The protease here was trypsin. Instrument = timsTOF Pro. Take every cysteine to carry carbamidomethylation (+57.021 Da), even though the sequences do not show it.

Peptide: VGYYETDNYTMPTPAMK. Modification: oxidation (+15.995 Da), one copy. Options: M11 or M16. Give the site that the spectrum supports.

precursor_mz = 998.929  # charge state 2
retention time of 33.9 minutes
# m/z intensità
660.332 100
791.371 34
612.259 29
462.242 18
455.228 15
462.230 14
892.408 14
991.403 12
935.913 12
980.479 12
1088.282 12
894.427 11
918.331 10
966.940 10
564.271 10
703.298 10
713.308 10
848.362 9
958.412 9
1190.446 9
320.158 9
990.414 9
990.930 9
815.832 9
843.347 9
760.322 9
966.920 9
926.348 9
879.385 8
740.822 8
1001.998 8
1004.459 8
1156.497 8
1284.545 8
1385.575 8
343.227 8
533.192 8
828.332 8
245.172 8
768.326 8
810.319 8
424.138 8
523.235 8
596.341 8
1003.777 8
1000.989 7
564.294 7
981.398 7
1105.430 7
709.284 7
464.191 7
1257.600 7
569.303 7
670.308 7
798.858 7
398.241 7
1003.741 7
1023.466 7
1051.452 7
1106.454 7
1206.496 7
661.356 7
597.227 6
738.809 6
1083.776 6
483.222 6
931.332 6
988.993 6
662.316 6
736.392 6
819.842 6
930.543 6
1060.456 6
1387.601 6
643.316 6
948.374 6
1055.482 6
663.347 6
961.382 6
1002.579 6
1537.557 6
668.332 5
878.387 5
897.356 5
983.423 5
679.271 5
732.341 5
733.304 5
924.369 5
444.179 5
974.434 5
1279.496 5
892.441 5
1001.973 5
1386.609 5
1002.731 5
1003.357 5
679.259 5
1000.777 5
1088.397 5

Localization to M16 is in line with y(4) at 462.242 and y(6) at 660.332; localization to M11 is not. site: M16 | peptide: VGYYETDNYTMPTPAM[Oxidation]K.

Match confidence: 99%
Assigned peaks: 320.158 b(3); 455.228 a(4); 462.242 y(4); 483.222 b(4); 612.259 b(5); 643.316 y(6)-NH3; 660.332 y(6); 713.308 b(6); 791.371 y(7); 810.319 b(7)-H2O; 828.332 b(7); 892.408 y(8); 924.369 b(8)-H2O; 990.414 precursor-NH3^2; 1055.482 y(9); 1088.397 b(9)-NH3; 1105.430 b(9); 1206.496 b(10); 1284.545 y(11); 1385.575 y(12)